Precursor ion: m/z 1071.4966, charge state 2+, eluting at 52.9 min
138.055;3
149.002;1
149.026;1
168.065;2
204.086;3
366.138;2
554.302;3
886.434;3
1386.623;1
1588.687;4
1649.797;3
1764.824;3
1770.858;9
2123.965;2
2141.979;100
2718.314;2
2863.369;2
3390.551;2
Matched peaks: 554.302 -> y5, 1649.797 -> y14, 1764.824 -> y15 +D, 1386.623 -> b11, 1588.687 -> b13 +SD, 2141.979 -> prec
Sequence: YVDDTQFVRFDSDAPNPR
Confidence: 0.60
Neutral mass: 2140.979 Da

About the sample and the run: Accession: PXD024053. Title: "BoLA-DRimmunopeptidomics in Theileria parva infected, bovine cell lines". The specimen is from Bos taurus. Prep note: protease digestion skipped.